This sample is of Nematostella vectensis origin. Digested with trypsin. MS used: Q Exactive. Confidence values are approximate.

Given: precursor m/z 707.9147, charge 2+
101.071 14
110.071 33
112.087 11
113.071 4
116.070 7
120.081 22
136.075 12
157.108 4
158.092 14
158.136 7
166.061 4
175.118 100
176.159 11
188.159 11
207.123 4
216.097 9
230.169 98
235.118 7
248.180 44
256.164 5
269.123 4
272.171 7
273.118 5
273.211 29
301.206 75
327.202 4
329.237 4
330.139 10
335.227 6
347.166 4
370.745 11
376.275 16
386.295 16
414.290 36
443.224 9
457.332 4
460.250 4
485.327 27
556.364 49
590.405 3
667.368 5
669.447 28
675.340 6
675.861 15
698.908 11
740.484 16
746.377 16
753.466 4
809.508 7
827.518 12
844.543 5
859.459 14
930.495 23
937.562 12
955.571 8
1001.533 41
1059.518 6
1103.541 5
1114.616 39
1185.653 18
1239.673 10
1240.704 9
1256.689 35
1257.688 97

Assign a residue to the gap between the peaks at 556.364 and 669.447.
A residue mass of 113.084, that of leucine or isoleucine (L/I), matches the observed gap of 113.083.

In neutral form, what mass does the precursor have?
1413.815 Da, from (m/z − 1.00728) × 2.

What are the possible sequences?
- [TMT6plex]-AIAAIASQIGDR | 0.99

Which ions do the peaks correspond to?
101.07 Imm-Q
112.09 Imm-R-NH3
157.11 y1-H2O
158.09 y1-NH3
175.12 y1
216.10 int(SQ)
230.17 tag ion
256.16 int(IAA)
273.12 y2-NH3
273.21 a1
301.21 b1
327.20 int(AAIA)
330.14 y3-NH3
347.17 y3
386.30 a2
414.29 b2
443.22 y4-NH3
457.33 a3
460.25 y4
485.33 b3
556.36 b4
669.45 b5
675.34 y6
698.91 precursor-H2O++
740.48 b6
746.38 y7
809.51 b7-H2O
827.52 b7
859.46 y8
930.50 y9
937.56 b8-H2O
955.57 b8
1001.53 y10
1114.62 y11
1240.70 b11

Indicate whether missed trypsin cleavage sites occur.
There are none.